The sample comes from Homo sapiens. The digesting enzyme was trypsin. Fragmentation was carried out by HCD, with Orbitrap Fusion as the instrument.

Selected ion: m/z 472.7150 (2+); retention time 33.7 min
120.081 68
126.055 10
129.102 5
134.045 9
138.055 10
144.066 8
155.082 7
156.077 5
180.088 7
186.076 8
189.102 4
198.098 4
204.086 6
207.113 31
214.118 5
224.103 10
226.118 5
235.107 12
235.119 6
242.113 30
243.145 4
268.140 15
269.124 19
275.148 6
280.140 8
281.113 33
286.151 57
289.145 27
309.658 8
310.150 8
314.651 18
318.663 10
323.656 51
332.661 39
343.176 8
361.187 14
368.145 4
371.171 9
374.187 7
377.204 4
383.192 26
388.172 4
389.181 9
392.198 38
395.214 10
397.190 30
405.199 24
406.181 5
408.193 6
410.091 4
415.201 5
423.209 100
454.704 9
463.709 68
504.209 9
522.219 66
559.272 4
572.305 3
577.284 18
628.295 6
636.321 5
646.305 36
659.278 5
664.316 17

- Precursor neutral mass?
  With 1.00728 as the proton mass, (m/z − 1.00728) × 2 = 943.415 Da.

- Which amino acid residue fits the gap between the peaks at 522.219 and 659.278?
  The gap equals 137.059 and corresponds to histidine (H), which has a residue mass of 137.059.

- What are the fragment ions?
  423.21 is b3+ | 463.71 is parent-H2O++ | 120.08 is Imm-F | 522.22 is y5+ | 286.15 is b2+ | 323.66 is b6-H2O++ | 332.66 is b6++ | 646.31 is b6-H2O+ | 281.11 is y2+ | 207.11 is internal-SF-CO | 397.19 is b7-H2O++ | 242.11 is internal-PGS | 289.15 is b5++ | 405.20 is b3-H2O+ | 269.12 is b2-NH3+ | 577.28 is b5+ | 664.32 is b6+ | 268.14 is b2-H2O+ | 235.11 is internal-SF | 224.10 is internal-PGS-H2O | 395.21 is a3+ | 504.21 is y5-H2O+ | 389.18 is internal-PGSF | 134.05 is y1+ | 280.14 is b5-H2O++ | 155.08 is internal-PG | 235.12 is internal-HP | 408.19 is y7++ | 406.18 is b3-NH3+ | 636.32 is a6+ | 659.28 is y6+ | 368.15 is y3+ | 559.27 is b5-H2O+

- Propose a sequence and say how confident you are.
  - ERHPGSFD, 99%

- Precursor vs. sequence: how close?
  Calculated m/z 472.7147 implies an error of +0.7 ppm.

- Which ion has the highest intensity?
  The peak at m/z 423.209 is the ion b3+, which here means the first 3 residues (ERH), charge 1+.

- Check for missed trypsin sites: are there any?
  Missed sites: 1, after R2.

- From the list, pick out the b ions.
  b2, b3, b5 and b6.